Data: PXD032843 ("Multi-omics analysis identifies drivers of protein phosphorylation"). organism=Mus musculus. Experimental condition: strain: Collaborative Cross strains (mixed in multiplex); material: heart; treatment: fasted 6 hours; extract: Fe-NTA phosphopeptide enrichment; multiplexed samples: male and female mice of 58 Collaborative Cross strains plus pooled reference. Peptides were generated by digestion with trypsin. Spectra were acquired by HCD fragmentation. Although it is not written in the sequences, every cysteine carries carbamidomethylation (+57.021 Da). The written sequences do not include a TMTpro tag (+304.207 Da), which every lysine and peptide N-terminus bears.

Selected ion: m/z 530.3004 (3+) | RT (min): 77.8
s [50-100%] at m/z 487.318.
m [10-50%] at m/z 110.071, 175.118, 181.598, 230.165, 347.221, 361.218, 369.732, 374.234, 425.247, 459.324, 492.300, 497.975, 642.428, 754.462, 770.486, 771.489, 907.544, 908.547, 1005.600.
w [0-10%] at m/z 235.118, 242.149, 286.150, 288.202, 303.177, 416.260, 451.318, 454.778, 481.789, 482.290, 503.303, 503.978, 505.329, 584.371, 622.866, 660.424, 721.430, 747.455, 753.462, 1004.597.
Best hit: S(ph)LPHQLLLQR (99%)
Modifications: phosphorylation on S1
Calculated monoisotopic mass: 1587.8823 Da
Matched intensity: 54%
Bond coverage: 7 of 9
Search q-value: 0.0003
Organism: Mus musculus
Precursor neutral mass: 1587.879 Da
Ion assignments:
mz,ion
175.118,y1
303.177,y2
416.260,y3
642.428,y5
770.486,y6
907.544,y7
1004.597,y8
286.150,y2-NH3
753.462,y6-NH3
487.318,b2-H3PO4
584.371,b3-H3PO4
721.430,b4-H3PO4
361.218,b4-H3PO4++
425.247,b5-H3PO4++
481.789,b6-H3PO4++
235.118,int PH
242.149,int QL
110.071,Imm-H